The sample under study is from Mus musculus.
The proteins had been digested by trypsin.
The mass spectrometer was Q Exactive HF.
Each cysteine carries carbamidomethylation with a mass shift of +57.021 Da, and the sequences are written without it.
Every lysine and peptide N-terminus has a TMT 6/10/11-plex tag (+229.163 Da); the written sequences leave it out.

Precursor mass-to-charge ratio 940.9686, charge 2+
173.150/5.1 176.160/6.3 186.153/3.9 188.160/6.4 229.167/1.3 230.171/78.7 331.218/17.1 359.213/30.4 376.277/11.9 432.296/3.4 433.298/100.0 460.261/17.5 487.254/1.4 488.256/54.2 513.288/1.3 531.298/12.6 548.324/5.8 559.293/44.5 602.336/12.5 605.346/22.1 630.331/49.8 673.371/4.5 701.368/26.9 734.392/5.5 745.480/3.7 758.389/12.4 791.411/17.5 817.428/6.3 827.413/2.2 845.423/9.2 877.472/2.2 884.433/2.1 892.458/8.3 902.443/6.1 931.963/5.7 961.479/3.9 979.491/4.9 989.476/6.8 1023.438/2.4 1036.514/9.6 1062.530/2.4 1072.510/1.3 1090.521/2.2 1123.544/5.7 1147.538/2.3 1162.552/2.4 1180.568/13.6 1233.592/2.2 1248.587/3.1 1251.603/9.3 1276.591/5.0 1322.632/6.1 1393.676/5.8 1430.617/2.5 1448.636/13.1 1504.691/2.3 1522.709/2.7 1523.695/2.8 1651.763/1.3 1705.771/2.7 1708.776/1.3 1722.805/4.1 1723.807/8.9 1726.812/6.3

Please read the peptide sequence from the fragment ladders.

The neutral mass calculated from the precursor m/z 940.9686 and charge 2+ is 1879.923 Da.

y ions read from the C-terminal end; the starting point is water plus a proton (19.018):
y1 376.277: +357.259 = K(+229.16)
y2 433.298: +57.021 = G
y3 548.324: +115.026 = D
y4 605.346: +57.022 = G
y5 734.392: +129.046 = E
y6 791.411: +57.019 = G
y7 892.458: +101.047 = T
y8 979.491: +87.033 = S
y9 1036.514: +57.023 = G
y10 1123.544: +87.030 = S
y11 1180.568: +57.024 = G
y12 1251.603: +71.035 = A
y13 1322.632: +71.029 = A
y14 1393.676: +71.044 = A
y15 1522.709: +129.033 = E
Delta (MH+ - last y): 358.22 = E with the terminal +229.16

Starting from a proton (1.007), the b series reads from the N-terminus:
b1 359.213: +358.206 = E with the terminal +229.16
b2 488.256: +129.043 = E
b3 559.293: +71.037 = A
b4 630.331: +71.038 = A
b5 701.368: +71.037 = A
b6 758.389: +57.021 = G
b7 845.423: +87.034 = S
b8 902.443: +57.020 = G
b9 989.476: +87.033 = S
b10 1090.521: +101.045 = T
b11 1147.538: +57.017 = G
b12 1276.591: +129.053 = E
b14 1448.636: +172.045 = possibly D + G
Last b -> MH+ - H2O (whole peptide): 414.28 = possibly G + K(+229.16)

Matched to EEAAAGSGSTGEGDGK, 1879.917 Da calc.

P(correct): 0.99
Peaks accounted for: 230.17 (whole tag); 331.22 (a1); 359.21 (b1); 376.28 (y1); 433.30 (y2); 460.26 (a2); 488.26 (b2); 531.30 (a3); 548.32 (y3); 559.29 (b3); 602.34 (a4); 605.35 (y4); 630.33 (b4); 673.37 (a5); 701.37 (b5); 734.39 (y5); 758.39 (b6); 791.41 (y6); 817.43 (a7); 827.41 (b7-H2O); 845.42 (b7); 884.43 (b8-H2O); 892.46 (y7); 902.44 (b8); 931.96 (precursor-H2O 2+); 961.48 (y8-H2O); 979.49 (y8); 989.48 (b9); 1036.51 (y9); 1062.53 (a10); 1072.51 (b10-H2O); 1090.52 (b10); 1123.54 (y10); 1147.54 (b11); 1162.55 (y11-H2O); 1180.57 (y11); 1233.59 (y12-H2O); 1248.59 (a12); 1251.60 (y12); 1276.59 (b12); 1322.63 (y13); 1393.68 (y14); 1430.62 (b14-H2O); 1448.64 (b14); 1522.71 (y15)